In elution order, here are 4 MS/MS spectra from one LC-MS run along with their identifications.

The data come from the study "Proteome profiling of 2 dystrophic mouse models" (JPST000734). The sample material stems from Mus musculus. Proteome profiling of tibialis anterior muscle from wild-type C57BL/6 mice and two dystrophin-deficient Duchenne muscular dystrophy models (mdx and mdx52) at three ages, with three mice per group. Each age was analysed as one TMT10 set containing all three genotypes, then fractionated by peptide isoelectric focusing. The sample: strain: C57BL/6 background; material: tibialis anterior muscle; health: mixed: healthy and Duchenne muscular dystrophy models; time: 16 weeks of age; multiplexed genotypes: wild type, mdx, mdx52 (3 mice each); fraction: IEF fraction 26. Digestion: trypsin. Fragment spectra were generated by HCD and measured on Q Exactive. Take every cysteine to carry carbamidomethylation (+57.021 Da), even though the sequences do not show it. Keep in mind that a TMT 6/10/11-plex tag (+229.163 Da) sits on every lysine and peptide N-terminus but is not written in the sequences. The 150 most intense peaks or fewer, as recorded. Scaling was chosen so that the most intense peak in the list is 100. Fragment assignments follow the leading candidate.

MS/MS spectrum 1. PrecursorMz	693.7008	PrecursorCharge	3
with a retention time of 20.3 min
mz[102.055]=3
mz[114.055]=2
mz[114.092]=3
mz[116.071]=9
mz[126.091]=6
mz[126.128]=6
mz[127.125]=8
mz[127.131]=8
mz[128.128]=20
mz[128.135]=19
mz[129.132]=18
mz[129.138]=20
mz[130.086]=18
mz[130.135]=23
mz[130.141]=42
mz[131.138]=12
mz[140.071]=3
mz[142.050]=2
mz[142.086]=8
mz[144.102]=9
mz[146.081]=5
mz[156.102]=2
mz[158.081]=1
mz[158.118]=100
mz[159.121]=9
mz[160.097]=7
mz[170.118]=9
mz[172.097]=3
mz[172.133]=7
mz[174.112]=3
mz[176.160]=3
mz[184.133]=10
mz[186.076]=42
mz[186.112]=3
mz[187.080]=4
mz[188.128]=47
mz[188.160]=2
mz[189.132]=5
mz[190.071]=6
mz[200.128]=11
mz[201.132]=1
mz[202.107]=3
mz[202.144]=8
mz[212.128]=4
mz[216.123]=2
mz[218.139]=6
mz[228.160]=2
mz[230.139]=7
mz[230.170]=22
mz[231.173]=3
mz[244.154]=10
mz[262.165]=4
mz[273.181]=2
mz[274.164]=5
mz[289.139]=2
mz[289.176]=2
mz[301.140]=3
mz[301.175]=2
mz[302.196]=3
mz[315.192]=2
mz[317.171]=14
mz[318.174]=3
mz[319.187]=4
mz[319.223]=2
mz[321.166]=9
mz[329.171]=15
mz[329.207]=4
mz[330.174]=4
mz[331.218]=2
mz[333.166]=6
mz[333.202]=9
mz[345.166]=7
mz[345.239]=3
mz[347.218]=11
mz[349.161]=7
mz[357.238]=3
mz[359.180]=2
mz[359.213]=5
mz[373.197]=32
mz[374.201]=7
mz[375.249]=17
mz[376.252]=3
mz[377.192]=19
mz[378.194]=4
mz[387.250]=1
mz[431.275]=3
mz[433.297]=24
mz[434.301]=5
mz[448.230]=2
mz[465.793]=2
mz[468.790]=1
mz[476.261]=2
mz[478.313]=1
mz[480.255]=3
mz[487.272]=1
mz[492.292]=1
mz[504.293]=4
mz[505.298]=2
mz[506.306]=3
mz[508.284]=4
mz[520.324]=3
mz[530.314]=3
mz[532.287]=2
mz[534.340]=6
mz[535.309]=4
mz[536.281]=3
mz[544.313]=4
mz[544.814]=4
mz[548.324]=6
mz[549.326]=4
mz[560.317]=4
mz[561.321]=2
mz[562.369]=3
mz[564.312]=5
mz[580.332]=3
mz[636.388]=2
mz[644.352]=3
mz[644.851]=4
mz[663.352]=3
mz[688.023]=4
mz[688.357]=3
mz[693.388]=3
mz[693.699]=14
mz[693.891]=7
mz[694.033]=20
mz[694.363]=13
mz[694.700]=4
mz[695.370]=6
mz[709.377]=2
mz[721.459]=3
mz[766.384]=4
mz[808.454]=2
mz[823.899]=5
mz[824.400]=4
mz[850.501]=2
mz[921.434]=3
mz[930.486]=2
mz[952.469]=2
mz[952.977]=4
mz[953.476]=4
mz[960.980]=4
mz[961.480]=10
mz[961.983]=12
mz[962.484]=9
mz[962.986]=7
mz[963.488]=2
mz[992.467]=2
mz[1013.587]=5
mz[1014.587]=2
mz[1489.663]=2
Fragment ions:
E immonium: 102.055
reporter ion: 126.128
reporter ion: 127.125
reporter ion: 127.131
reporter ion: 128.128
reporter ion: 128.135
reporter ion: 129.132
reporter ion: 129.138
reporter ion: 130.135
reporter ion: 130.141
reporter ion: 131.138
whole tag: 230.170
whole tag isotope: 231.173
a1: 331.218
b1: 359.213
y2: 433.297
y2 isotope: 434.301
b2: 487.272
y3-H2O: 530.314
b5-H2O++: 535.309
b5++: 544.313
b5++ isotope: 544.814
y3: 548.324
y3 isotope: 549.326
b7++: 644.352
b7++ isotope: 644.851
y4: 663.352
prec-NH3+++: 688.023
prec-NH3+++ isotope: 688.357
prec+++: 693.699
prec+++ isotope: 694.033
prec+++ 2nd isotope: 694.363
prec+++ 3rd isotope: 694.700
b9++: 766.384
b10++: 823.899
b10++ isotope: 824.400
y6: 921.434
y7: 992.467
Sequence: EQNKEAEEDDGK (highly likely, 90%)
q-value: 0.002
Protein: High mobility group nucleosome-binding domain-containing protein 5 (Hmgn5, Q9JL35)
Precursor neutral mass: 2078.081 Da

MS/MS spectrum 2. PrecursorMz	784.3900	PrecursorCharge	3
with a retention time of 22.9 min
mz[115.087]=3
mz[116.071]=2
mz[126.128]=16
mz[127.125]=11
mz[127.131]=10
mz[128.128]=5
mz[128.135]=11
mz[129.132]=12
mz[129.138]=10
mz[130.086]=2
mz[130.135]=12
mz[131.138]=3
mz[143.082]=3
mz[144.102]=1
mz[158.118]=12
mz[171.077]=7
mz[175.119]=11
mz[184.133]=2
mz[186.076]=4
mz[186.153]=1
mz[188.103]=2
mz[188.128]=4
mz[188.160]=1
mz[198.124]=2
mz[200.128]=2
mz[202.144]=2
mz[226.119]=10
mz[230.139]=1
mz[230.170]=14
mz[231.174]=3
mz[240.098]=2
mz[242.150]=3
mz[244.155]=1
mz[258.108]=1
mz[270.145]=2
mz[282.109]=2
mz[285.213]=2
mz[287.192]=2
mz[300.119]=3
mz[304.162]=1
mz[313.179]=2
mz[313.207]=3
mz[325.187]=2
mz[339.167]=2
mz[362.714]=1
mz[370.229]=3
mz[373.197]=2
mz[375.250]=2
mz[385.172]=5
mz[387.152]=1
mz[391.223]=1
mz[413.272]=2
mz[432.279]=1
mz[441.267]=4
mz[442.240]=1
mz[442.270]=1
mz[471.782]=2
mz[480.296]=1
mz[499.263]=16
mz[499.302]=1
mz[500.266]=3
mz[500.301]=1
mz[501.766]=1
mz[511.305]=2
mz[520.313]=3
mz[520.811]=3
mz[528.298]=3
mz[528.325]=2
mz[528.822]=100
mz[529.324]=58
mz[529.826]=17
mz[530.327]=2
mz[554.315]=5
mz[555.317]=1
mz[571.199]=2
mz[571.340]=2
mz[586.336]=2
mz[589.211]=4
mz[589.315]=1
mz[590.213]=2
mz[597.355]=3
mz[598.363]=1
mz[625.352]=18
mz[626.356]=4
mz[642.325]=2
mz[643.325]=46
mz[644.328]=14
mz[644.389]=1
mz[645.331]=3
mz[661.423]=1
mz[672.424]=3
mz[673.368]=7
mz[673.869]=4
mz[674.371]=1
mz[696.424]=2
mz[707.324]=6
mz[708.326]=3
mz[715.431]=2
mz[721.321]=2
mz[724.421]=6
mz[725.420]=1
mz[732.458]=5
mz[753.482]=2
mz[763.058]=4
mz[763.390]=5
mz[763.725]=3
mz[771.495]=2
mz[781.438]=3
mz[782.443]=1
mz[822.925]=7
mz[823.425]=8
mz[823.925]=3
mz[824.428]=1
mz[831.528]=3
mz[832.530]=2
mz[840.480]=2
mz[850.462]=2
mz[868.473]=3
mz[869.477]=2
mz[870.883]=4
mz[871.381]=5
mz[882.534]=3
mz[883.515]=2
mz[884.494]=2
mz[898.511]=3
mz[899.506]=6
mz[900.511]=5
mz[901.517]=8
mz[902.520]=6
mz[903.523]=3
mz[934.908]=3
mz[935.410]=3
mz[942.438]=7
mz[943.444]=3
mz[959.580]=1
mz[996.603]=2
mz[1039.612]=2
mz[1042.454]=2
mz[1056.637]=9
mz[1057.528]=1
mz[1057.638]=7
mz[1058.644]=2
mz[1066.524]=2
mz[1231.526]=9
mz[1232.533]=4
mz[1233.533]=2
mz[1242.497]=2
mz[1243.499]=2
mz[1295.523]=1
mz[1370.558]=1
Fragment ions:
reporter ion: 126.128
reporter ion: 127.125
reporter ion: 127.131
reporter ion: 128.128
reporter ion: 128.135
reporter ion: 129.132
reporter ion: 129.138
reporter ion: 130.135
reporter ion: 131.138
y1: 175.119
whole tag: 230.170
whole tag isotope: 231.174
SDP-H2O internal: 282.109
SDP internal: 300.119
y2: 304.162
PQV internal: 325.187
b2-CH4SO: 370.229
SDPS internal: 387.152
b3-CH4SO: 441.267
b3-CH4SO isotope: 442.270
y6-NH3++: 471.782
y6++: 480.296
y7-NH3++: 520.313
y7-NH3++ isotope: 520.811
b4-CH4SO: 528.298
y7++: 528.822
y7++ isotope: 529.324
y7++ 2nd isotope: 529.826
y7++ 3rd isotope: 530.327
y8++: 586.336
PSDSSD internal: 589.211
PSDSSD internal isotope: 590.213
b5-CH4SO: 643.325
b5-CH4SO isotope: 644.328
y3-NH3: 644.389
b5-CH4SO 2nd isotope: 645.331
y3: 661.423
y10++: 673.368
y10++ isotope: 673.869
y10++ 2nd isotope: 674.371
b5: 707.324
b5 isotope: 708.326
y4-NH3: 715.431
y4: 732.458
PQVAK internal: 753.482
prec-CH4SO+++: 763.058
prec-CH4SO+++ isotope: 763.390
prec-CH4SO+++ 2nd isotope: 763.725
y13++: 822.925
y13++ isotope: 823.425
y13++ 2nd isotope: 823.925
y13++ 3rd isotope: 824.428
y5: 831.528
y5 isotope: 832.530
b8-CH4SO: 942.438
b8-CH4SO isotope: 943.444
y6: 959.580
y7-NH3: 1039.612
y7: 1056.637
y7 isotope: 1057.638
y7 2nd isotope: 1058.644
b11-CH4SO: 1231.526
b11-CH4SO isotope: 1232.533
b11-CH4SO 2nd isotope: 1233.533
b11: 1295.523
Sequence: M[Oxidation]GASDPSDSSDPQVAKER (almost certain, 99%)
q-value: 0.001
Protein: Titin (Ttn, A2ASS6)
Precursor neutral mass: 2350.148 Da

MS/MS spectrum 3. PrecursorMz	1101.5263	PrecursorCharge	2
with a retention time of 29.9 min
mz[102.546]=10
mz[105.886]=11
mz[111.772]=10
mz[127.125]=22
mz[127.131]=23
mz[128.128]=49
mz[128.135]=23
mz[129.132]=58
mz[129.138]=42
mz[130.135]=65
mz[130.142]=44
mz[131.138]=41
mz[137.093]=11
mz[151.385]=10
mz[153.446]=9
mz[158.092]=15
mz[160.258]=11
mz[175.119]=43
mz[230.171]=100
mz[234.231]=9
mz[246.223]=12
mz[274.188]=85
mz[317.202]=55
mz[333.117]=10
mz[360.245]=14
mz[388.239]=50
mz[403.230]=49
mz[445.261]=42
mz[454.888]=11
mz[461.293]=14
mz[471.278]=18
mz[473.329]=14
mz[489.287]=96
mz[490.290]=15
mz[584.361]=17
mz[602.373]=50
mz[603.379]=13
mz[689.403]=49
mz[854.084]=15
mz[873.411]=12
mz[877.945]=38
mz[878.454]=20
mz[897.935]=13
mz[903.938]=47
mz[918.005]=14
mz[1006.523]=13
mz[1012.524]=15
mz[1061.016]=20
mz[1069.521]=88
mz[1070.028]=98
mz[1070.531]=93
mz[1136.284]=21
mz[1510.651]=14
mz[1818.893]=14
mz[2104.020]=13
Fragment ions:
reporter ion: 127.125
reporter ion: 127.131
reporter ion: 128.128
reporter ion: 128.135
reporter ion: 129.132
reporter ion: 129.138
reporter ion: 130.135
reporter ion: 130.142
reporter ion: 131.138
y1-NH3: 158.092
y1: 175.119
whole tag: 230.171
y2: 274.188
b1: 317.202
a2: 360.245
b2: 388.239
y3: 403.230
a3: 461.293
b3-H2O: 471.278
b3: 489.287
b3 isotope: 490.290
b4-H2O: 584.361
b4: 602.373
b4 isotope: 603.379
b5: 689.403
y8-CH4SO: 873.411
b8: 1006.523
prec-CH4SO++: 1069.521
prec-CH4SO++ isotope: 1070.028
prec-CH4SO++ 2nd isotope: 1070.531
Sequence: SATLSSTESTASGM[Oxidation]QDEVR (almost certain, 99%)
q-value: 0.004
Protein: A-kinase anchor protein 12 (Akap12, Q9WTQ5)
Precursor neutral mass: 2201.038 Da

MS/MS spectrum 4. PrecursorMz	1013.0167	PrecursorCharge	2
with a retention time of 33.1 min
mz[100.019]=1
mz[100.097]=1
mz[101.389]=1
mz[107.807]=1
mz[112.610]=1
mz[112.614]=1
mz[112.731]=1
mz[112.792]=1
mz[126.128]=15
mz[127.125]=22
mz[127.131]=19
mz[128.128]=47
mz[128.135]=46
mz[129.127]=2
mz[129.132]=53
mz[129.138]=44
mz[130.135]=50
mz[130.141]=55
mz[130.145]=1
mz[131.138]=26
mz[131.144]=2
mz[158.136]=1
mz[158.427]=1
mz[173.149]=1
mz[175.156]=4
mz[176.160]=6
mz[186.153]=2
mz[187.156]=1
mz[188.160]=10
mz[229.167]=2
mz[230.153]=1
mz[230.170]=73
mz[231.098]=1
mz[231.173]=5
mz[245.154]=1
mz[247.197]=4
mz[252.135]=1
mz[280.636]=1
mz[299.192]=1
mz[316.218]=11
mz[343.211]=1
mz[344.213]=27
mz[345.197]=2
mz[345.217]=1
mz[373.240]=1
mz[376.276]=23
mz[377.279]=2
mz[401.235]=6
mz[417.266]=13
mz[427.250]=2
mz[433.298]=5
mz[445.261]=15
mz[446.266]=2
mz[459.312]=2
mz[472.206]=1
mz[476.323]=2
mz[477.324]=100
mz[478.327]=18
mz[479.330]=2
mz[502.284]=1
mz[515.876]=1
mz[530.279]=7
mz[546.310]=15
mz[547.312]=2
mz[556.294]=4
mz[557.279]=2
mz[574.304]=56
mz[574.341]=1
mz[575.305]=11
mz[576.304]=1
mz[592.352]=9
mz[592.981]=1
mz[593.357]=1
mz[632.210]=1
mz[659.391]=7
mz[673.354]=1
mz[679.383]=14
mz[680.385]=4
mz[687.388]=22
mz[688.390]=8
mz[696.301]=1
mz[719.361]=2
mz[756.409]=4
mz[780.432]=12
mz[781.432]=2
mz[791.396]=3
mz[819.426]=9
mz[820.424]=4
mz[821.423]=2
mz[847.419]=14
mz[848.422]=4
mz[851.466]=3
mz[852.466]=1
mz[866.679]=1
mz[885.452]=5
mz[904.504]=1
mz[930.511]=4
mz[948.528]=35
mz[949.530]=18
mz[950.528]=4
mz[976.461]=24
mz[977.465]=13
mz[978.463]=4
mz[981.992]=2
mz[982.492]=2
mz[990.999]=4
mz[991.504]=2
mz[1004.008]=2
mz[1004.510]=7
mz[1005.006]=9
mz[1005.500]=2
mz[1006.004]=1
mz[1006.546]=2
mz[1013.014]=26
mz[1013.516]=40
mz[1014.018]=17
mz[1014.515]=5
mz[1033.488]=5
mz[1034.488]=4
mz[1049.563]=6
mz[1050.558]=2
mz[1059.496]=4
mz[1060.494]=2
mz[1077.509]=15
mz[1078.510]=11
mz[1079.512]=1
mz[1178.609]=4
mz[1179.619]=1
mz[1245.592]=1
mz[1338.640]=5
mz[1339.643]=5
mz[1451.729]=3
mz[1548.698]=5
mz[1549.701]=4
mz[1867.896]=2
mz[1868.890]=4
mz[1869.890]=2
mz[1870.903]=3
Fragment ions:
reporter ion: 126.128
reporter ion: 127.125
reporter ion: 127.131
reporter ion: 128.128
reporter ion: 128.135
reporter ion: 129.127
reporter ion: 129.132
reporter ion: 129.138
reporter ion: 130.135
reporter ion: 130.141
reporter ion: 130.145
reporter ion: 131.138
reporter ion: 131.144
whole tag: 230.170
TE internal: 231.098
whole tag isotope: 231.173
a1: 316.218
b1: 344.213
b1 isotope: 345.217
y1: 376.276
y1 isotope: 377.279
a2: 417.266
b2-H2O: 427.250
b2: 445.261
b2 isotope: 446.266
y2-H2O: 459.312
PATSD internal: 472.206
y2: 477.324
y2 isotope: 478.327
y2 2nd isotope: 479.330
a3: 546.310
a3 isotope: 547.312
b3-H2O: 556.294
b3-NH3: 557.279
b3: 574.304
y3-H2O: 574.341
b3 isotope: 575.305
b3 2nd isotope: 576.304
y3: 592.352
y3 isotope: 593.357
a4: 659.391
y4: 679.383
y4 isotope: 680.385
b4: 687.388
b4 isotope: 688.390
y5: 780.432
y5 isotope: 781.432
a5: 819.426
a5 isotope: 820.424
a5 2nd isotope: 821.423
b5: 847.419
b5 isotope: 848.422
y6: 851.466
y6 isotope: 852.466
y7-H2O: 930.511
y7: 948.528
y7 isotope: 949.530
y7 2nd isotope: 950.528
b6: 976.461
b6 isotope: 977.465
b6 2nd isotope: 978.463
prec-H2O++: 1004.008
prec-NH3++: 1004.510
prec-NH3++ isotope: 1005.006
prec-NH3++ 2nd isotope: 1005.500
prec-NH3++ 3rd isotope: 1006.004
prec++: 1013.014
prec++ isotope: 1013.516
prec++ 2nd isotope: 1014.018
prec++ 3rd isotope: 1014.515
y8: 1049.563
y8 isotope: 1050.558
b7-H2O: 1059.496
b7-H2O isotope: 1060.494
b7: 1077.509
b7 isotope: 1078.510
b7 2nd isotope: 1079.512
y9: 1178.609
y9 isotope: 1179.619
b9: 1245.592
y10: 1338.640
y10 isotope: 1339.643
y11: 1451.729
b12: 1548.698
b12 isotope: 1549.701
Sequence: NTELCETPATSDTK (almost certain, 99%)
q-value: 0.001
Protein: UBX domain-containing protein 4 (Ubxn4, A0A0R4J078)
Precursor neutral mass: 2024.019 Da